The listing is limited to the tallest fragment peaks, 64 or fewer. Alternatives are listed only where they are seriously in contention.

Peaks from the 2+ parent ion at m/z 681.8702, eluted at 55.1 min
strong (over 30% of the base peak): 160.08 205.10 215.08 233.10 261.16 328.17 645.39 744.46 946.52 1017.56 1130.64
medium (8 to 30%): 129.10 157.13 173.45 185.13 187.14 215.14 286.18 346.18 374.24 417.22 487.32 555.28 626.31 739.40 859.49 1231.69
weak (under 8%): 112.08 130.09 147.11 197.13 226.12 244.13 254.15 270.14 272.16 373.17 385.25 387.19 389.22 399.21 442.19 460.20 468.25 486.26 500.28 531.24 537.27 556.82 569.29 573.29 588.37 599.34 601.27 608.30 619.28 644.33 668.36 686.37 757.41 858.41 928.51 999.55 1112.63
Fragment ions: 129.10 [y1-H2O], 130.09 [y1-NH3], 147.11 [y1], 157.13 [internal-LA-CO], 185.13 [internal-LA], 187.14 [internal-TL-CO], 197.13 [internal-TL-H2O], 205.10 [a2], 215.08 [b2-H2O], 215.14 [internal-TL], 233.10 [b2], 244.13 [y2-NH3], 254.15 [internal-LAS-H2O], 261.16 [y2], 272.16 [internal-LAS], 286.18 [internal-TLA], 328.17 [b3-H2O], 346.18 [b3], 373.17 [internal-ASDV], 374.24 [y3], 385.25 [internal-GTII], 387.19 [internal-LASD], 389.22 [a4], 399.21 [b4-H2O], 417.22 [b4], 487.32 [y4], 500.28 [y10-H2O++], 556.82 [y11-H2O++], 588.37 [y5], 601.27 [b6-H2O], 619.28 [b6], 645.39 [y6], 744.46 [y7], 858.41 [b9-H2O], 859.49 [y8], 928.51 [y9-H2O], 946.52 [y9], 999.55 [y10-H2O], 1017.56 [y10], 1112.63 [y11-H2O], 1130.64 [y11], 1231.69 [y12]
Leading candidate: MTLASDVGTIINK (confident, 99%)
Monoisotopic mass: 1361.7225 Da
Mass error: +2.5 ppm
Cleavages seen: 12 of 12
Source protein: Aldehyde oxidoreductase (SMUL_2101, A0AA86AMD8)
Position in protein: 789-801
Protein's organism: Sulfurospirillum multivorans
Precursor neutral mass: 1361.726 Da
Residues whose order the peaks leave open: none

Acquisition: Organisms in this study: Sulfurospirillum multivorans and Sulfurospirillum cavolei NBRC 109482. Conditions of this sample: material: cells; extract: crude extract, short SDS gel cleanup. Peptides were generated by digestion with trypsin. Instrument: Orbitrap Fusion (fragmentation by HCD).